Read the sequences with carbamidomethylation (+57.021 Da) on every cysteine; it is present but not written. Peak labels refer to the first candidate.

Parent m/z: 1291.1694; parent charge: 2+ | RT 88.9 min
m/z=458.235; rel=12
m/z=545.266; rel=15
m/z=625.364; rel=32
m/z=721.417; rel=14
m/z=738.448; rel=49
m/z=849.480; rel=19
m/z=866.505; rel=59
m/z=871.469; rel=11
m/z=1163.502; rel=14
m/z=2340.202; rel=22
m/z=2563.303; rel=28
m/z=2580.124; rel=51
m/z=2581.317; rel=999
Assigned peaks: y4 (458.235), y5 (545.266), y9 (1163.502), b6 (625.364), b7 (738.448), b8 (866.505), b7-NH3 (721.417), b8-NH3 (849.480), parent (2581.317)
Peptide candidates:
- IQNVGLLQPAAVTLYEYYSPDAR [45%]
- IQNVGLLQPAAVTIYEYYSPDAR [45%]
These differ only by I and L, which have the same mass.
Neutral mass: 2580.324 Da

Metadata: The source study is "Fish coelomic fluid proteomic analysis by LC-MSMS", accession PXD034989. The peptides result from digestion with trypsin. The spectra were recorded on timsTOF Pro.